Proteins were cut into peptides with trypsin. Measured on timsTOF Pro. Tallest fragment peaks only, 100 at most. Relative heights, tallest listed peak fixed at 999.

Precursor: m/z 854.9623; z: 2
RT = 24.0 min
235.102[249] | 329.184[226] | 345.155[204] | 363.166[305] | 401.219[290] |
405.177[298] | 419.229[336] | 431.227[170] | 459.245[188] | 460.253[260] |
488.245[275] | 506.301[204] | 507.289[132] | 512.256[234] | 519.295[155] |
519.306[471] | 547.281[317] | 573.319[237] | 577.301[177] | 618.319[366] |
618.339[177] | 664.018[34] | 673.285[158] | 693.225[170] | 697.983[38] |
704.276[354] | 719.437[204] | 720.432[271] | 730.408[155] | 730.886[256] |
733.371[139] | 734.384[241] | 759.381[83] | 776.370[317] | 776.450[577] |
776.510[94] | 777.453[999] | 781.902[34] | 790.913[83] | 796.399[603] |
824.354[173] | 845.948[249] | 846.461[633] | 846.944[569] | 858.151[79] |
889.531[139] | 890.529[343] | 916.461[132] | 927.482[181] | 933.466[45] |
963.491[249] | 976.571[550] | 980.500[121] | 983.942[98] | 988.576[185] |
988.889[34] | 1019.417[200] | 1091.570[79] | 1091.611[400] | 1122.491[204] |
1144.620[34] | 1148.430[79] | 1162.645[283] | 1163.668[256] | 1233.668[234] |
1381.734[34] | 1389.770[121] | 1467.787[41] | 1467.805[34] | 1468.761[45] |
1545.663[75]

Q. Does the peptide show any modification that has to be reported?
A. None to report.

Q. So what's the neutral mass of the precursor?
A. From (m/z − 1.00728) × 2 we get 1707.910 Da.

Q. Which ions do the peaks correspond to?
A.
719.44,y(7)
776.45,y(8) +G
889.53,y(9) +I
976.57,y(10) +S
1091.61,y(11) +D
1162.65,y(12) +A
1233.67,y(13) +A
1467.79,y(15) +SF
734.38,y(15)²⁺
329.18,b(3) +LQS
547.28,b(5) +FA
618.32,b(6) +A
933.47,b(9) +DSI
1144.62,y(12)-H2O
519.30,a(5)
845.95,precursor-H2O²⁺
846.46,precursor-NH3²⁺
345.16,internal-QSF-H2O
363.17,internal-QSF
405.18,internal-FAAD

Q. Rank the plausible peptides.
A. LQSFAADSIGTITGSLK
Assignment confidence: 0.99

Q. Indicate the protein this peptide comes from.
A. Cell wall protein ECM33 (BOH78_2174, A0A099P168, Pichia kudriavzevii), residues 100 to 116.

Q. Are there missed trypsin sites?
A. None were missed.